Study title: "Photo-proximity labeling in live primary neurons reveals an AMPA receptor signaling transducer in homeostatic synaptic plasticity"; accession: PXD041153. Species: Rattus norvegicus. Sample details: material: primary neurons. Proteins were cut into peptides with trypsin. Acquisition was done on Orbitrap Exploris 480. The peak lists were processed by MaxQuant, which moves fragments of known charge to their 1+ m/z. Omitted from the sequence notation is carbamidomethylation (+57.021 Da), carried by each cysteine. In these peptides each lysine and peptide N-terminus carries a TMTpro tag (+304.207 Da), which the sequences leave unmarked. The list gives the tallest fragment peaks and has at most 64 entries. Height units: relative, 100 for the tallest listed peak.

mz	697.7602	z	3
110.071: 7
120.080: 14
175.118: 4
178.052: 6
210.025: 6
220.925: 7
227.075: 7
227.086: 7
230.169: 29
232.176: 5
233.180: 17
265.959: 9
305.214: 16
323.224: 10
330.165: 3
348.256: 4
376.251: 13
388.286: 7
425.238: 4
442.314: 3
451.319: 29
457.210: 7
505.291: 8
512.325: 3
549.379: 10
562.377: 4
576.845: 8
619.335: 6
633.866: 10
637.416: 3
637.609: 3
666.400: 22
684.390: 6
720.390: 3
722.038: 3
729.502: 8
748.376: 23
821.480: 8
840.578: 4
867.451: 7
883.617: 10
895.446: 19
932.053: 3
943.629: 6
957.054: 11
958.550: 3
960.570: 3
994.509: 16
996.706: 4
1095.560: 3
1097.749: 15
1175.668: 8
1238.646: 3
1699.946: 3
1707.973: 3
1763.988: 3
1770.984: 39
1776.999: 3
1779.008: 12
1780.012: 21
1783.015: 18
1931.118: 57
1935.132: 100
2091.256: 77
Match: AENEFVTIKK
Conf.: 0.90
Also possible: AENEFVTLKK (confidence 0.10)
PTMs: only the fixed ones | Molecular formula: C77[13C]21H162N16[15N]6O26 | Explained intensity: 35% | Observed mass: 2090.259 Da | Residues the ladder does not order: none
Annotation for the leading candidate:
120.08	imm(F)
305.21	whole tag
348.26	a_1
376.25	b_1
442.31	y_2(2+)
451.32	y_1
505.29	b_2
549.38	y_4(2+)
619.34	b_3
748.38	b_4
867.45	a_5
883.62	y_2
895.45	b_5
994.51	b_6
996.71	y_3
1095.56	b_7
1097.75	y_4
2091.26	precursor